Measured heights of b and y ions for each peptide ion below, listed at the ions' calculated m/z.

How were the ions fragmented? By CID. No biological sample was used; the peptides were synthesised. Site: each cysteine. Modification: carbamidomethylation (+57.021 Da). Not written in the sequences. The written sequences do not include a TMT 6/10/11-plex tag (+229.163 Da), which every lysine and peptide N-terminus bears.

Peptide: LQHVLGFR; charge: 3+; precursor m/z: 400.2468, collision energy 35
175.119 2 (y1)
296.184 4 (y5^2)
304.690 86 (b3^2)
322.187 1 (y2)
343.254 1 (b1)
354.224 67 (b4^2)
364.714 7 (y6^2)
379.209 27 (y3)
410.766 7 (b5^2)
439.276 3 (b6^2)
471.313 28 (b2)
492.293 100 (y4)
591.361 22 (y5)
608.372 43 (b3)

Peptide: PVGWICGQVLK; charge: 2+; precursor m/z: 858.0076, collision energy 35
327.223 1 (b1)
376.276 56 (y1)
426.291 31 (b2)
483.313 30 (b3)
489.360 100 (y2)
588.428 17 (y3)
645.366 1 (y9^2)
669.392 66 (b4)
716.487 8 (y4)
773.508 61 (y5)
782.476 54 (b5)
933.539 83 (y6)
942.507 54 (b6)
999.528 9 (b7)
1046.623 52 (y7)
1127.587 37 (b8)
1226.655 84 (b9)
1232.702 22 (y8)
1289.724 63 (y9)
1339.739 47 (b10)
1388.792 14 (y10)

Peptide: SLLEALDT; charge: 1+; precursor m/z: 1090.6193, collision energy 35
317.202 1 (b1)
430.286 8 (b2)
543.370 12 (b3)
672.413 36 (b4)
743.450 45 (b5)
856.534 48 (b6)
971.561 100 (b7)

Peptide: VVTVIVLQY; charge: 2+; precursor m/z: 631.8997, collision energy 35
310.140 23 (y2)
423.224 23 (y3)
428.307 3 (b2)
522.292 11 (y4)
529.355 3 (b3)
741.507 45 (b5)
840.576 100 (b6)
953.660 46 (b7)